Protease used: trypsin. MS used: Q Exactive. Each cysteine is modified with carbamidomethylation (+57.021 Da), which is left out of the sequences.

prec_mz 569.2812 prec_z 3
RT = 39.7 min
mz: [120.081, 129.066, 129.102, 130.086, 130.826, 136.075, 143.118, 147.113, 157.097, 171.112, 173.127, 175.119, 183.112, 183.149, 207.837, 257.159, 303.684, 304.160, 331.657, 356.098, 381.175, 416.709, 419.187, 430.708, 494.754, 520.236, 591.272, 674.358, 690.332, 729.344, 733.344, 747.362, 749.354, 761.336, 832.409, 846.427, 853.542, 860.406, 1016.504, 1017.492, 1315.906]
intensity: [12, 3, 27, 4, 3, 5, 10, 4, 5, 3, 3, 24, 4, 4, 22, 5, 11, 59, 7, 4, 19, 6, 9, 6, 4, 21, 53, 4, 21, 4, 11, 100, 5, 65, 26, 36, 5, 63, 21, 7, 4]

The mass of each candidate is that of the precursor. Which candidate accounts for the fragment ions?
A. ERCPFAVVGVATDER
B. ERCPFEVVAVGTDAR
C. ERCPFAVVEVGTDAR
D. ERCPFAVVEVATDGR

Choice A, ERCPFAVVGVATDER. In terms of matched b and y ions, the counts are 13 for A, 2 for B, 7 for C and 7 for D.

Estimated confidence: very high
Peak assignments:
175.119 y1
304.160 y2
419.187 y3
520.236 y4
591.272 y5
690.332 y6
747.362 y7
846.427 y8
761.336 b6
381.175 b6++
860.406 b7
430.708 b7++
1016.504 b9
729.344 y7-H2O
733.344 a6
832.409 a7
129.102 internal-VG-CO
143.118 internal-AV-CO
157.097 internal-VG
171.112 internal-AV
120.081 Imm-F